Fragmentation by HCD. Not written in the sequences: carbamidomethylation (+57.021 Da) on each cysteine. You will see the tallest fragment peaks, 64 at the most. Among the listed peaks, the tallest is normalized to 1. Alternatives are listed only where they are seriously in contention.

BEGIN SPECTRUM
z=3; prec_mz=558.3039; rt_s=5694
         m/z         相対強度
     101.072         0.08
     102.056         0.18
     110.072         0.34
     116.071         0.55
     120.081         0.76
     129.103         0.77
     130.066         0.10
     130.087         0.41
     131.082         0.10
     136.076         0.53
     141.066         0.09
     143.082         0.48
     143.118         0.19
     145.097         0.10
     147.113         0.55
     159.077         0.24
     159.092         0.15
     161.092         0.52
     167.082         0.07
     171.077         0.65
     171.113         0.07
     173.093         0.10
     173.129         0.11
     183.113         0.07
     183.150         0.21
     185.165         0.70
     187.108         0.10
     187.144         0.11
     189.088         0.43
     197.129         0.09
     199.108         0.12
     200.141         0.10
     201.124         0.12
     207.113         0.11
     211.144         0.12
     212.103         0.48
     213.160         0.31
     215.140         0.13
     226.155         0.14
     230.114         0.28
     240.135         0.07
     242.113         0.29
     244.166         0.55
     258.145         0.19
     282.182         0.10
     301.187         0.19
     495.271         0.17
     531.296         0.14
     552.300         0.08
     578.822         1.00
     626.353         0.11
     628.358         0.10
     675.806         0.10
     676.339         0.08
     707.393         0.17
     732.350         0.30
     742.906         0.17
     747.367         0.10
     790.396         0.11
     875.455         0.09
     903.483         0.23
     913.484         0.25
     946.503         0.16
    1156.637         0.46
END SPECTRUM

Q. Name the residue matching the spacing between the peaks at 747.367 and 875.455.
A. Measured gap 128.088 versus residue mass 128.095: a match to lysine (K).

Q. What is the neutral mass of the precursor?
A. The expression (m/z − 1.00728) × 3 evaluates to 1671.890 Da.

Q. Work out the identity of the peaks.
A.
129.103 → y1-H2O
130.087 → y1-NH3
147.113 → y1
159.092 → immonium W
161.092 → a2
171.077 → b2-H2O
189.088 → b2
207.113 → y3-NH3^2+
212.103 → ASA-H2O internal
226.155 → y2-H2O
230.114 → ASA internal
240.135 → SAV-H2O internal
242.113 → b3-H2O
244.166 → y2
258.145 → SAV internal
282.182 → PLA internal
301.187 → AKT internal
531.296 → y4
552.300 → precursor-H2O^3+
578.822 → y10^2+
626.353 → PLAKTD internal
628.358 → y11^2+
707.393 → y13^2+
742.906 → y14^2+
747.367 → y6
875.455 → y7
946.503 → y8
1156.637 → y10

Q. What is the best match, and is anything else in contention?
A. STASAVPLAKTDTWPK
Assignment confidence: confident, 99%

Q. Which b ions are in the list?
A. b2.